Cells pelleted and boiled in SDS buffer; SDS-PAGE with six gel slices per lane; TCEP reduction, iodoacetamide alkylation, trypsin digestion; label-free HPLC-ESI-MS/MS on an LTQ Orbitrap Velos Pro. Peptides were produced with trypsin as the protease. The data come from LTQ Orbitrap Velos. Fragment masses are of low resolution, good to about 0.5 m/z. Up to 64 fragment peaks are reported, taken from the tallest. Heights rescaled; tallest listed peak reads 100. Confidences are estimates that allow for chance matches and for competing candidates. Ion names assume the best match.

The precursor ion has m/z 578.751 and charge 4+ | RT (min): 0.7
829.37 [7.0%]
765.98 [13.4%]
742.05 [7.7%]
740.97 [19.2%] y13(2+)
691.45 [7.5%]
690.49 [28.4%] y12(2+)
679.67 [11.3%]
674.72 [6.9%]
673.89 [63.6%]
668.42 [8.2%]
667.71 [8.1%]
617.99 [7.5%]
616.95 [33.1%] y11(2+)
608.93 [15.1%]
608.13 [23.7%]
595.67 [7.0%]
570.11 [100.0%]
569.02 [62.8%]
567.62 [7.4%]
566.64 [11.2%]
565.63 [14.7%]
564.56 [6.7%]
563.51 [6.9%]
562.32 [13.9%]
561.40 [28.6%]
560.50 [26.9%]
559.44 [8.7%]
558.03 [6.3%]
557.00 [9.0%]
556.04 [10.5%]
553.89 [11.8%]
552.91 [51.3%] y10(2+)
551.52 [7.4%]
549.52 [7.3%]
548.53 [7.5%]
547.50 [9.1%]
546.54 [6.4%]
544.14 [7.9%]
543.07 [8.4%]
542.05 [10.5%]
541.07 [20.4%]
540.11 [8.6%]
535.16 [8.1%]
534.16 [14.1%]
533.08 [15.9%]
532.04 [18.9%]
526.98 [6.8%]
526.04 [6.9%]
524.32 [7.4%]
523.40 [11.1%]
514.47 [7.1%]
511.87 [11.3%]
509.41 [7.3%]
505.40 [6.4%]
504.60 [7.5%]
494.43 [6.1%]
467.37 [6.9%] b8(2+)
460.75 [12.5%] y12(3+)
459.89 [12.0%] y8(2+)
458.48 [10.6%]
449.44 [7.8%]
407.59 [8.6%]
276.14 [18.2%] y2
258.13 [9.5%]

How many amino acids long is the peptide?
Residue count: 20.

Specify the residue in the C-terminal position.
Lysine, symbol K.

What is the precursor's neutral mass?
Take the m/z, subtract 1.00728, multiply what remains by 4, and you get 2310.975 Da.

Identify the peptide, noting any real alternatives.
QEKEDSDTFQGEGHFSVDEK (almost certain, 99%)

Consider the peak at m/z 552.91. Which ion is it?
The signal at m/z 552.91 is annotated y10(2+): the last 10 residues (GEGHFSVDEK), charge 2+.